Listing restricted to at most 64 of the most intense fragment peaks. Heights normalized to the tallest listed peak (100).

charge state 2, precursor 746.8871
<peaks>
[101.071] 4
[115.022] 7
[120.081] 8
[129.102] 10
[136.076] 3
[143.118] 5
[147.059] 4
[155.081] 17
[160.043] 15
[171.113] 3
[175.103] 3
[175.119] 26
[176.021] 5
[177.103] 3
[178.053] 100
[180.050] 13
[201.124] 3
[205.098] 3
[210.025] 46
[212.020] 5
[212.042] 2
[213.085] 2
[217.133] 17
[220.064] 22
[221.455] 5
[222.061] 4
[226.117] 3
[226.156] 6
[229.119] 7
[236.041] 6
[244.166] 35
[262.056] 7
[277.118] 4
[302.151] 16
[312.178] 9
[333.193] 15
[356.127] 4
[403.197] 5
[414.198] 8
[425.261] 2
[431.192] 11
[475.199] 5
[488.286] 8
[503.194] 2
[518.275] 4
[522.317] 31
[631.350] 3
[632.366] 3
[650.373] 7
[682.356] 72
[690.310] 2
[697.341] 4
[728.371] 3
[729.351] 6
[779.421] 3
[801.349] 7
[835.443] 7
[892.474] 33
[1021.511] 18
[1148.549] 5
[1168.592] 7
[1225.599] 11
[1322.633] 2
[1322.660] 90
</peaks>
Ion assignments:
- imm Q, 101.071
- imm F, 120.081
- a2, 143.118
- b2, 171.113
- y1, 175.119
- APG internal, 226.117
- PGF internal, 302.151
- y2, 312.178
- y3, 425.261
- PGFE internal, 431.192
- y4, 522.317
- y5, 650.373
- y13 2+, 697.341
- y7, 835.443
- y8, 892.474
- y9, 1021.511
- y10, 1168.592
- y11, 1225.599
- y12, 1322.660
Candidate: VAPGFEGGQQPLHR, probability 99%
Modified residues: none
Theoretical neutral mass: 1491.7583 Da
Share of listed intensity explained: 37%
Bond coverage: 12 of 13
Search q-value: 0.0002
Order not fixed by the main ion series: G8-Q9

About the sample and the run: The digest was prepared with trypsin. Data acquired on Orbitrap Fusion. Processing: isotope clusters collapsed and converted to charge 1; other peaks left as measured.